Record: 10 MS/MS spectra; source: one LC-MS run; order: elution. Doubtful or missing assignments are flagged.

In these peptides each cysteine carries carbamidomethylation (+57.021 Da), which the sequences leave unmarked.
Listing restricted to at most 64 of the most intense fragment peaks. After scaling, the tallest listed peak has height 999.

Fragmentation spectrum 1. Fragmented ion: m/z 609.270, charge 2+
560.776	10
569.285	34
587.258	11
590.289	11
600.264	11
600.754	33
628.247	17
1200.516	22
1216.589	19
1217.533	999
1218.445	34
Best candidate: RIY[+79.9663]DETQGR
Reliability: about even, 60%
Annotated peaks:
mz,ion
590.289,y5+
628.247,b4+
600.264,precursor-H2O++
600.754,precursor-NH3++
1217.533,precursor+

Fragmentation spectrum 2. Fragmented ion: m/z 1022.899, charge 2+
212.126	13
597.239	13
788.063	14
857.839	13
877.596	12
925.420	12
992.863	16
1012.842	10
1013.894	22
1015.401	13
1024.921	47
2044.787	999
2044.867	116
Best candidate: ALEQKPDDAQY[+79.9663]Y[+79.9663]CQR
Reliability: about even, 60%
Annotated peaks:
mz,ion
1013.894,precursor-H2O++
2044.787,precursor+

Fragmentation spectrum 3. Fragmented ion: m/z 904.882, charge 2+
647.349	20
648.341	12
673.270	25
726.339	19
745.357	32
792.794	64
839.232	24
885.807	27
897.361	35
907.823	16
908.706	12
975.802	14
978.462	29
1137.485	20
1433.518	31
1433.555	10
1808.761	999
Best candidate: ILDY[+79.9663]SCSQDRDTQK
Reliability: about even, 50%
Alternative assignments: ILDYS[+79.9663]CSQDRDTQK, less likely, 10%
The fragments leave the site open.
Annotated peaks for the first candidate:
mz,ion
647.349,y5+
1137.485,y9+
1433.555,b11+
745.357,y6-NH3+
1808.761,precursor+

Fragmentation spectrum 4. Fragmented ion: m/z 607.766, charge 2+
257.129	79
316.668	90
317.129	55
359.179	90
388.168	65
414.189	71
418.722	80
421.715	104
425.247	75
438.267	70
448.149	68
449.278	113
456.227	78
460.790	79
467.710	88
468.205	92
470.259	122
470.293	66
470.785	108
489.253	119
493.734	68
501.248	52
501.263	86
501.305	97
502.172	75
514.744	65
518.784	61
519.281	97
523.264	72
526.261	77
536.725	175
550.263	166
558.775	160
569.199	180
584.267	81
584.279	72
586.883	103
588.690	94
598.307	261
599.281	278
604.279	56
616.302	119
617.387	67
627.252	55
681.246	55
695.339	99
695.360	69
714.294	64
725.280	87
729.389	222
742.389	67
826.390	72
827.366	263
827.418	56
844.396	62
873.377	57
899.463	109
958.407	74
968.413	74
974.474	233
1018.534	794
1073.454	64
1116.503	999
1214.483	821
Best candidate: AANMLQQSGS[+79.9663]K
Reliability: highly likely, 85%
Alternative assignments: AANMLQQS[+79.9663]GSK, less likely, 15%
The fragments leave the site open.
From protein: ATP-dependent DNA helicase Q1 (RECQL, P46063)
Protein positions: 627-637
Organism: Homo sapiens
Annotated peaks for the first candidate:
mz,ion
714.294,y6+
827.366,y7+ +L
414.189,y7++
958.407,y8+ +M
536.725,y9++ +N
257.129,b3+ +AAN
388.168,b4+ +M
501.248,b5+ +L
844.396,b8+ +QQS
569.199,y5-NH3+
616.302,y6-H3PO4+
729.389,y7-H3PO4+
974.474,y9-H3PO4+
523.264,y10-H3PO4++
826.390,b8-H2O+
558.775,precursor-H3PO4++
317.129,internal-ANM

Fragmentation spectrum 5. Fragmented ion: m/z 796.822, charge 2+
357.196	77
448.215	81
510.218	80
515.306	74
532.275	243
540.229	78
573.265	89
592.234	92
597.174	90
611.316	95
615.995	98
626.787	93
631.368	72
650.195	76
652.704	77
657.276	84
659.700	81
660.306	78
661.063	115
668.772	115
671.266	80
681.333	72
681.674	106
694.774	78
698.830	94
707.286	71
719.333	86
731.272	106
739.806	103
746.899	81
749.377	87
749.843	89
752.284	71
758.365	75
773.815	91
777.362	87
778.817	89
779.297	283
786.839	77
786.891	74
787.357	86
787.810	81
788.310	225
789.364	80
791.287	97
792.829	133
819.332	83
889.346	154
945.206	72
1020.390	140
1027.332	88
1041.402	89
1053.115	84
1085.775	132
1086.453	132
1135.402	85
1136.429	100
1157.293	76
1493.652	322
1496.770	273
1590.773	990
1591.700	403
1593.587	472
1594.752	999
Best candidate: QEVTDMNY[+79.9663]PSNKS
Reliability: highly likely, 90%
From protein: NAD-dependent protein deacetylase sirtuin-1 (SIRT1, Q96EB6)
Protein positions: 735-747
Organism: Homo sapiens
Annotated peaks:
mz,ion
532.275,y5+
889.346,y7+ +NY[+79.9663]
1020.390,y8+ +M
1135.402,y9+ +D
787.810,precursor-H2O++
788.310,precursor-NH3++

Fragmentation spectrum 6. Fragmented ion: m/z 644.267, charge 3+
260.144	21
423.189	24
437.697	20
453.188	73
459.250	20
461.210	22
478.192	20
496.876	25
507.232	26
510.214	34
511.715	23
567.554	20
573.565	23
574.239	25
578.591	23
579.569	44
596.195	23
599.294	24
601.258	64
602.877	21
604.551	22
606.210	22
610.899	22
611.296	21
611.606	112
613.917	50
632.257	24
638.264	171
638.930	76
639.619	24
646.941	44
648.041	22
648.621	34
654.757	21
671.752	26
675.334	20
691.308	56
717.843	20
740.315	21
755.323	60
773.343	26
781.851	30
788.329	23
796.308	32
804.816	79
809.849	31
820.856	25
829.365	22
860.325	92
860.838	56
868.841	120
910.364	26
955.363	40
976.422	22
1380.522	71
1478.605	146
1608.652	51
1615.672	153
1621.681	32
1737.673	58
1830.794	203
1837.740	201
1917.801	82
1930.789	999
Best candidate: EWHGPPSQGPSY[+79.9663]HDTR
Reliability: more likely than not, 70%
Alternative assignments: EWHGPPSQGPS[+79.9663]YHDTR, less likely, 15%
The fragments leave the site open.
From protein: SAFB-like transcription modulator (SLTM, Q9NWH9)
Protein positions: 967-982
Organism: Homo sapiens
Annotated peaks for the first candidate:
mz,ion
955.363,y7+
478.192,y7++
1478.605,y13+
1615.672,y14+ +H
453.188,b3+ +EWH
510.214,b4+ +G
976.422,b9+
773.343,b7-H2O+
611.606,precursor-H3PO4+++
638.264,precursor-H2O+++
1930.789,precursor+

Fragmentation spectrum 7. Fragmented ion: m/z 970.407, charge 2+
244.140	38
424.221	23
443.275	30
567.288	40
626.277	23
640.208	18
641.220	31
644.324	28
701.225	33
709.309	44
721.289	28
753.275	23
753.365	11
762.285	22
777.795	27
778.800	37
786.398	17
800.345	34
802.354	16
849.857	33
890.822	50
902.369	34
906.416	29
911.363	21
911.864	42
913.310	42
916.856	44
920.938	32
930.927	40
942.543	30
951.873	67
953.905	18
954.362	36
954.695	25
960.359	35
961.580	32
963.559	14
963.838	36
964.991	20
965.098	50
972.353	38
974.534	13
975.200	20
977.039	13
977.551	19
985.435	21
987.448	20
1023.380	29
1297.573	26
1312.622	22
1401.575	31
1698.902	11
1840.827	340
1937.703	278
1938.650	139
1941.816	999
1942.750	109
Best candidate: RSS[+79.9663]NDSLNSVSSSDGYGK
Reliability: more likely than not, 70%
Alternative assignments: RS[+79.9663]SNDSLNSVSSSDGYGK, less likely, 10%; RSSNDS[+79.9663]LNSVSSSDGYGK, less likely, 5%
The fragments leave the site open.
From protein: Adenomatous polyposis coli protein (APC, P25054)
Protein positions: 958-975
Organism: Homo sapiens
Annotated peaks for the first candidate:
mz,ion
424.221,y4+
626.277,y6+ +SD
800.345,y8+ +SS
244.140,b2+ +RS
640.208,b5+ +S[+79.9663]ND
954.362,b8+ +SLN
1401.575,b13+
1023.380,b9-H2O+
778.800,b15-NH3++

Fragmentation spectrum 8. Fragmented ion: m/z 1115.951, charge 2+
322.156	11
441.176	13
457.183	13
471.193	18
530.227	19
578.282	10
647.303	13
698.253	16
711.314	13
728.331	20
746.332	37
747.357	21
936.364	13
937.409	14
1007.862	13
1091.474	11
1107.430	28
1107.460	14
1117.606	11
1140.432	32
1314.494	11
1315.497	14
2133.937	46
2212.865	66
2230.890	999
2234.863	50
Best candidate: EVMESAVGNSSGSGQNEES[+79.9663]PR
Reliability: about even, 45%
Alternative assignments: EVMESAVGNSSGS[+79.9663]GQNEESPR, less likely, 10%
The fragments leave the site open.
Annotated peaks for the first candidate:
mz,ion
1140.432,y10+
1314.494,y12+ +SS
936.364,y18++
746.332,b7+
1091.474,b11+
471.193,b4-H2O+
728.331,b7-H2O+
1107.430,precursor-NH3++
2230.890,precursor+
1315.497,y12+ isotope

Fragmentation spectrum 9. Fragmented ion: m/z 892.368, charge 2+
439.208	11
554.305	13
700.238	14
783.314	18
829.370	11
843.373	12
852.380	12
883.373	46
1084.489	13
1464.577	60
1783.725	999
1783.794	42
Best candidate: AFTHY[+79.9663]STY[+79.9663]VLHER
Reliability: more likely than not, 75%
Alternative assignments: AFTHY[+79.9663]S[+79.9663]TYVLHER, less likely, 10%; AFTHY[+79.9663]ST[+79.9663]YVLHER, less likely, 5%
The fragments leave the site open.
From protein: Zinc finger protein 460 (ZNF460, Q14592)
Protein positions: 372-384
Organism: Homo sapiens
Annotated peaks for the first candidate:
mz,ion
554.305,y4+
1084.489,y8+
1464.577,y10+ +HY[+79.9663]
783.314,y11++ +T
700.238,b5+
439.208,b4-H2O+
843.373,precursor-H3PO4++
883.373,precursor-H2O++
1783.725,precursor+

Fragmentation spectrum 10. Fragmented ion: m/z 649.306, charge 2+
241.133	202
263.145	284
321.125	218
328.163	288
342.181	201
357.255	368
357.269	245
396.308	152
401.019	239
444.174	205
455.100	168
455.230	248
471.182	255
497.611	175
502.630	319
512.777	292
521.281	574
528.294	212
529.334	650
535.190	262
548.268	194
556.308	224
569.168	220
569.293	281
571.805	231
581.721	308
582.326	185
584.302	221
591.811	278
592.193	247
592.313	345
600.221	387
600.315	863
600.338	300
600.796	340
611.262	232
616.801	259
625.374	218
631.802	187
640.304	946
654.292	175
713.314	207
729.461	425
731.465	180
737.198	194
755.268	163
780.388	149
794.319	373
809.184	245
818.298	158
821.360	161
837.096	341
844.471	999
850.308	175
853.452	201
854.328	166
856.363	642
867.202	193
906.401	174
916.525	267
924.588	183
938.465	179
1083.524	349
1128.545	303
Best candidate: GTGS[+79.9663]ADSIATLPK
Reliability: highly likely, 95%
From protein: DNA excision repair protein ERCC-6-like (ERCC6L, Q2NKX8)
Protein positions: 804-816
Organism: Homo sapiens
Annotated peaks:
mz,ion
357.255,y3+ +LPK
729.461,y7+
569.168,b6+
640.304,precursor-H2O++

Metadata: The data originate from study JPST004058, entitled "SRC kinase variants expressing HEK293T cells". Derived from Homo sapiens. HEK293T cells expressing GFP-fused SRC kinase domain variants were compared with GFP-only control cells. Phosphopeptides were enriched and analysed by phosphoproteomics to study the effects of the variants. Protease: trypsin.